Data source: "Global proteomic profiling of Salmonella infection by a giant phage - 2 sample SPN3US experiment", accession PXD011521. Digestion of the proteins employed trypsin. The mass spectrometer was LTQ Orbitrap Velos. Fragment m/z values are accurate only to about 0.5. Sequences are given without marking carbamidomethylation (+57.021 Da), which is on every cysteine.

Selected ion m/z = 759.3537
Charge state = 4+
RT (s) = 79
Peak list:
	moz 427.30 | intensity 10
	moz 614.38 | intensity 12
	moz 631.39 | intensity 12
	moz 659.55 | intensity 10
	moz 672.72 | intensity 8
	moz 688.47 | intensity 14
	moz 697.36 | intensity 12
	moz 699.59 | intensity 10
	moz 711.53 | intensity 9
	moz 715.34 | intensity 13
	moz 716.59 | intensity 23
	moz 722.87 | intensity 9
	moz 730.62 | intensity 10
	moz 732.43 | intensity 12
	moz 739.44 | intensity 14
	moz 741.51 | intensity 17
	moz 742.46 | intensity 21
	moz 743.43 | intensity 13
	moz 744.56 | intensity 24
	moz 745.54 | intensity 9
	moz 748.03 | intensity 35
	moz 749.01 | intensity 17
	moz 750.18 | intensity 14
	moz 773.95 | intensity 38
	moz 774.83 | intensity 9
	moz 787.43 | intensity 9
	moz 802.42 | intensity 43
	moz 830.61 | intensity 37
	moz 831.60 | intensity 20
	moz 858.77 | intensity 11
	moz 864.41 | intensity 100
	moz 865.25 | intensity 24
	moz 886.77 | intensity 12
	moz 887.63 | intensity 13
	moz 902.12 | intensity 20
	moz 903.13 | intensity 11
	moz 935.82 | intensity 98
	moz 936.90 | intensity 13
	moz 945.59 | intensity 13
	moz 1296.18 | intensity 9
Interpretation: MVTLWGDDASWLLDGENHPHEAHYLK
ID confidence: 90%
Modified residues: none
Chemical formula: C137H196N36O41S
Monoisotopic mass: 3033.4079 Da
Error: -7.3 ppm
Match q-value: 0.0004
Precursor neutral mass: 3033.386 Da
Identified fragments: 427.30 is b4-H2O, 631.39 is y5 or b5, 688.47 is b6 or b12++, 716.59 is y12++, 742.46 is y6-H2O, 743.43 is y6-H2O iso1, 773.95 is y13++, 802.42 is b14++ or y21+++, 830.61 is y14++, 864.41 is y22+++, 902.12 is y23+++, 935.82 is y24+++